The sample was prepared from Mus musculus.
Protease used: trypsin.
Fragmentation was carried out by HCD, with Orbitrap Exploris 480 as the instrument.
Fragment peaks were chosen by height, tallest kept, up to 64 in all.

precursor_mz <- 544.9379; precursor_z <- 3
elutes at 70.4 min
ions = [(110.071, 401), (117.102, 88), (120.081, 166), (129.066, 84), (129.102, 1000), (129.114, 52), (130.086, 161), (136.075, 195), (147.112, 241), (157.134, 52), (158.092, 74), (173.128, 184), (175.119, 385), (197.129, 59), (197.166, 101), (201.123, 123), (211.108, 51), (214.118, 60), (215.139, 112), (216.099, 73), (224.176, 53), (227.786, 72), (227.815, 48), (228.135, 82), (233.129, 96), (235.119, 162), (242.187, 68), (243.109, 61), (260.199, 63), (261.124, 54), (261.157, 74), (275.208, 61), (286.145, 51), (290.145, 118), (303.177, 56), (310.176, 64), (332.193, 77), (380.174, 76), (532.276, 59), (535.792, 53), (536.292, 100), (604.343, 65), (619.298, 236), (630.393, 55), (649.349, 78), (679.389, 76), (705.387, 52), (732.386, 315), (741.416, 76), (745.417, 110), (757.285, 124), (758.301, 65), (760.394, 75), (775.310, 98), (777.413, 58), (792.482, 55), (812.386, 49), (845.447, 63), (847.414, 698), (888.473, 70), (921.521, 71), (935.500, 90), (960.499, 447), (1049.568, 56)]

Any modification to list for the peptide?
Modifications to report: none.

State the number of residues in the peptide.
13 residues long.

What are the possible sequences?
1. HPYFDDLDNQIKK, probability 0.99

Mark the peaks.
110.071 = imm H; 120.081 = imm F; 129.102 = y1-H2O; 130.086 = y1-NH3; 136.075 = imm Y; 147.112 = y1; 235.119 = b2; 275.208 = y2; 380.174 = b3-H2O; 630.393 = y5; 745.417 = y6; 757.285 = b6-H2O; 775.310 = b6

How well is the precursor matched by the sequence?
Expected m/z 544.9387; deviation -1.5 ppm.

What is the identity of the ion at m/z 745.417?
The peak at m/z 745.417 comes from y6, that is, the last 6 residues (DNQIKK), charge 1+.